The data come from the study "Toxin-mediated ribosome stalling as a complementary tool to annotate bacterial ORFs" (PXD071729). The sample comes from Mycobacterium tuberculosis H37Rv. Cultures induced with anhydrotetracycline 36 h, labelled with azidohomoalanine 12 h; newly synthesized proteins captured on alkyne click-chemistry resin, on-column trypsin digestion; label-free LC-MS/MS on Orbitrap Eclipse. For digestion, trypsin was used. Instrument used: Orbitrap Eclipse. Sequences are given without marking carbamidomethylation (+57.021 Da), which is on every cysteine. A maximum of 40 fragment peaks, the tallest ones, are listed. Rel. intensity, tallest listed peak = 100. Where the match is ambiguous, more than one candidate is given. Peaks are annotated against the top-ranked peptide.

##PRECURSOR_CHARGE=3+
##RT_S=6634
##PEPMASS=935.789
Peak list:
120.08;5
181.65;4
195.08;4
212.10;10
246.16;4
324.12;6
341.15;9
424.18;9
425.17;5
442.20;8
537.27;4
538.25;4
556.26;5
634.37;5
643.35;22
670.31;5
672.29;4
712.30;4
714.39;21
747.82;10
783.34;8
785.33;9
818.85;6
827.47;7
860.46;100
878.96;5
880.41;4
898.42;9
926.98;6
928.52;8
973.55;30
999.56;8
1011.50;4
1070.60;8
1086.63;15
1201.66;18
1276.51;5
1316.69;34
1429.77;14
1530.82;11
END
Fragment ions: y6+ = 643.35 | y7+ +A = 714.39 | y8+ +L = 827.47 | y9+ +T = 928.52 | y10+ +A = 999.56 | y11+ +A = 1070.60 | b7+ = 672.29 | b13+ = 1276.51 | immonium F = 120.08
Best hit: ALDDAGESSSDVEFAAAVAATLAPATAQR
Reliability: very likely
Could also be: none
Backbone bonds with an ion: 8 of 28; From protein: Probable acyl-CoA dehydrogenase FadE6 (fadE6, P95228); Location: 277-305; Neutral mass: 2804.345 Da; Order not fixed by the main ion series: A1-E7, S8-E13, F14-V18, P24-R29
Probable second peptide in the scan: NPETLDDLLPEAFAVAR, 2+, precursor 935.98. Ions: b2+ = 212.10 | y2+ = 246.16 | b3+ = 341.15 | b4+ = 442.20 | y6+ = 634.37 | b6+ = 670.31 | b7+ = 785.33 | y8+ = 860.46 | b8+ = 898.42 | y9+ = 973.55 | b9+ = 1011.50 | y10+ = 1086.63 | y11+ = 1201.66 | y12+ = 1316.69 | y13+ = 1429.77 | y14+ = 1530.82